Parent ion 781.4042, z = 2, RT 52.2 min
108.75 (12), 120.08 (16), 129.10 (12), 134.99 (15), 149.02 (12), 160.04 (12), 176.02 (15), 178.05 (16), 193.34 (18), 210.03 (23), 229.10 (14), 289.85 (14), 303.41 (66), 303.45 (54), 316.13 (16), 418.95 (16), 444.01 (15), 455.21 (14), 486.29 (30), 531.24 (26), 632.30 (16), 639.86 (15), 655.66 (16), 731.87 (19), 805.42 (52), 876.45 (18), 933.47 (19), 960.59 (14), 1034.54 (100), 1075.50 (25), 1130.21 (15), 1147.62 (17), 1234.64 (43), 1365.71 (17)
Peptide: VPMSLTGAGAGGTTVSR
Chance of being right: 0.90
Modified residues: none; Monoisotopic mass: 1560.7930 Da; Mass error: +0.5 ppm; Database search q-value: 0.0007; Source protein: Uncharacterized protein, isoform A (Dvir\GJ14541, B4MC03); Protein positions: 25-41; Organism: Drosophila virilis; Order taken from the database: P2-M3, G9-R17
Identified fragments:
108.75 12 ?
120.08 16 ?
129.10 12 ?
134.99 15 ?
149.02 12 ?
160.04 12 ?
176.02 15 ?
178.05 16 ?
193.34 18 ?
210.03 23 ?
229.10 14 ?
289.85 14 ?
303.41 66 ?
303.45 54 ?
316.13 16 int(PMS)
418.95 16 ?
444.01 15 ?
455.21 14 ?
486.29 30 ?
531.24 26 ?
632.30 16 ?
639.86 15 ?
655.66 16 ?
731.87 19 y16 2+
805.42 52 y9
876.45 18 y10
933.47 19 y11
960.59 14 ?
1034.54 100 y12
1075.50 25 ?
1130.21 15 ?
1147.62 17 y13
1234.64 43 y14
1365.71 17 ?

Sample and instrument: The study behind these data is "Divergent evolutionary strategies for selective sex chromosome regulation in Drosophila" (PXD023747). The material is from Drosophila virilis. The study asks how the dosage compensation complex selects X-chromosome binding sites in Drosophila virilis compared with D. melanogaster. FLAG-tagged virilis MSL2 was affinity-purified and its interacting proteins identified by label-free mass spectrometry against FLAG-only control pull-downs, with 4 biological replicates each. Sample details: treatment: FLAG pull-down of MSL2vir-FLAG; extract: anti-FLAG affinity purification, on-bead tryptic digest. Protein digestion was performed with trypsin. Run on Q Exactive HF, fragmented with HCD.